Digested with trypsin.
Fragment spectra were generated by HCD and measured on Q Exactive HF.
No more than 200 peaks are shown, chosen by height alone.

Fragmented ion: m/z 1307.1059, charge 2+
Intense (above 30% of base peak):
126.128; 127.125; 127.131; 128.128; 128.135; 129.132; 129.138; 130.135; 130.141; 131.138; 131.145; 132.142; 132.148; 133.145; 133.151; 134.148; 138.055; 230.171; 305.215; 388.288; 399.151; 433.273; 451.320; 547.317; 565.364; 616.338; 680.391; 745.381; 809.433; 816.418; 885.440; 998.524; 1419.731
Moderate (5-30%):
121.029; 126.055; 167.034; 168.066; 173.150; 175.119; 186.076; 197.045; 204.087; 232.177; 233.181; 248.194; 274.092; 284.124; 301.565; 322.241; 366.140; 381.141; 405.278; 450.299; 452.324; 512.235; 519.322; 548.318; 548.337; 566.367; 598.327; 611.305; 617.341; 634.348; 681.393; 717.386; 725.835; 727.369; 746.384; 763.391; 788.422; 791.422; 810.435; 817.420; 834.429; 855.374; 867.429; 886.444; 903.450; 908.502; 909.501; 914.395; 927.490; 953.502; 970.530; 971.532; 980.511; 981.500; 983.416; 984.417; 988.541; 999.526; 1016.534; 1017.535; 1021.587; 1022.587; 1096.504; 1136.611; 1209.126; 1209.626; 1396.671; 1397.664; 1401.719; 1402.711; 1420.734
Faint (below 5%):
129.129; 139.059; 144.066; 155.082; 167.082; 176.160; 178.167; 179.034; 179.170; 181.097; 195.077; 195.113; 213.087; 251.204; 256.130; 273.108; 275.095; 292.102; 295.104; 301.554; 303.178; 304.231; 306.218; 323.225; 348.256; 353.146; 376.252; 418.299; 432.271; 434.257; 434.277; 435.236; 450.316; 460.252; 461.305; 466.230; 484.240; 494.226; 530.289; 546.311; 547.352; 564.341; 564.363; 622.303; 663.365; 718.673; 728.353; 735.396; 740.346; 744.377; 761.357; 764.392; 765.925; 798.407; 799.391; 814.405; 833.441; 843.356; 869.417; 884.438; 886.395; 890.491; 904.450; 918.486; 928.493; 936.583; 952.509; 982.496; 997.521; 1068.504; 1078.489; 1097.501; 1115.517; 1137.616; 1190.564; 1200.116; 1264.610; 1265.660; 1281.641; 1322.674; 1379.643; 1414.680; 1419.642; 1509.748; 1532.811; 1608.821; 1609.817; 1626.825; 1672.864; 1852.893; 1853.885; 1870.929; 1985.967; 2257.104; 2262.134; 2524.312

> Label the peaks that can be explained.
126.13 [reporter ion], 127.13 [reporter ion], 127.13 [reporter ion], 128.13 [reporter ion], 128.14 [reporter ion], 129.13 [reporter ion], 129.13 [reporter ion], 129.14 [reporter ion], 130.14 [reporter ion], 130.14 [reporter ion], 131.14 [reporter ion], 131.15 [reporter ion], 132.14 [reporter ion], 132.15 [reporter ion], 133.15 [reporter ion], 133.15 [reporter ion], 134.15 [reporter ion], 155.08 [int(PG)], 284.12 [int(PGE)], 305.22 [whole tag], 306.22 [whole tag isotope], 399.15 [int(PGED)], 405.28 [a_1], 433.27 [b_1], 434.28 [b_1 isotope], 451.32 [y_1], 452.32 [y_1 isotope], 512.24 [int(PGEDI)], 519.32 [a_2], 530.29 [b_2-NH3], 547.32 [b_2], 547.35 [y_2-H2O], 548.32 [b_2 isotope], 548.34 [y_2-NH3], 565.36 [y_2], 566.37 [y_2 isotope], 611.31 [int(PGEDIV)], 616.34 [b_3-H3PO4], 617.34 [b_3-H3PO4 isotope], 663.37 [y_3-NH3], 680.39 [y_3], 681.39 [y_3 isotope], 745.38 [b_4-H3PO4], 746.38 [b_4-H3PO4 isotope], 791.42 [y_4-H2O], 809.43 [y_4], 810.44 [y_4 isotope], 816.42 [b_5-H3PO4], 817.42 [b_5-H3PO4 isotope], 843.36 [b_4], 886.40 [a_5], 890.49 [y_5-H2O], 908.50 [y_5], 909.50 [y_5 isotope], 914.40 [b_5], 983.42 [b_6-H3PO4], 984.42 [b_6-H3PO4 isotope], 1021.59 [y_6], 1022.59 [y_6 isotope], 1096.50 [b_7-H3PO4], 1097.50 [b_7-H3PO4 isotope], 1136.61 [y_7], 1137.62 [y_7 isotope], 1265.66 [y_8], 1322.67 [y_9], 1401.72 [y_10-H2O], 1402.71 [y_10-H2O isotope], 1419.73 [y_10], 1420.73 [y_10 isotope], 1532.81 [y_11], 1672.86 [y_13-H3PO4]

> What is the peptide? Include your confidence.
[TMTpro]-QNS[Phospho]EAS[Phospho]LPGEDIVEDNK[TMTpro] (confident, 99%)

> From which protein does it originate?
Potassium voltage-gated channel, subfamily Q, member 2 (Kcnq2, B7ZBW2), residues 475 to 491.

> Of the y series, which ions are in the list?
y1, y2, y3, y4, y5, y6, y7, y8, y9, y10 and y11.

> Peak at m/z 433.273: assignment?
Ion b_1 is the peak at m/z 433.273: the first residue (Q), charge 1+.

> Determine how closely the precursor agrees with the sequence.
With a calculated m/z of 1307.1025, the error comes to +2.6 ppm.